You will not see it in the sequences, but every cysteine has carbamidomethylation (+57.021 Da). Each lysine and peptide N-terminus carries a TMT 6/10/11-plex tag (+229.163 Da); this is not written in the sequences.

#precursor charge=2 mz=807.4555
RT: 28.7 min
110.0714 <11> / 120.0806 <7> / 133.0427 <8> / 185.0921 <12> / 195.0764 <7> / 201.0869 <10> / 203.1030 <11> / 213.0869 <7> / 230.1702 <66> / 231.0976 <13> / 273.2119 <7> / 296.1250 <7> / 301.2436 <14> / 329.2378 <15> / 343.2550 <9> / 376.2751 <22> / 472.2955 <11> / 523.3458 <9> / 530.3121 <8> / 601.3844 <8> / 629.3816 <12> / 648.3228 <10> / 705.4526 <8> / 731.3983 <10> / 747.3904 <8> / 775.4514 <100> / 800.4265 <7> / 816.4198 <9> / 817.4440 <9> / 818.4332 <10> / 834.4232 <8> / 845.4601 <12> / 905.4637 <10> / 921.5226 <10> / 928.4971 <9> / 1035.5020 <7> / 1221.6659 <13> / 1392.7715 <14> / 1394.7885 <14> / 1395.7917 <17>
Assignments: 376.2751 y1, 523.3458 y2, 329.2378 b1, 530.3121 b4, 629.3816 b5, 845.4601 b7, 705.4526 y4-CH4SO, 921.5226 y6-CH4SO, 1221.6659 y10-CH4SO, 928.4971 b8-CH4SO, 301.2436 a1, 601.3844 a5, 775.4514 parent-CH4SO(2+), 120.0806 imm F, 230.1702 intact tag
Sequence: VSGGVSEM(+15.99)VFK
P(correct): 0.99
Modified residues: oxidation on M8; Formula: C66[13C]8H122N14[15N]2O21S; Error: +4.0 ppm; Matched intensity: 56%; Backbone bonds with an ion: 6 of 10; Residues the ladder does not order: S2-G4, S6-E7, M8-V9

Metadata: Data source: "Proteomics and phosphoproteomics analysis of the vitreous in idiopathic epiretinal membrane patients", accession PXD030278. This one is from Homo sapiens. Recorded for this sample: material: vitreous humor. Cleaved with trypsin. These are HCD spectra acquired on Orbitrap Exploris 480.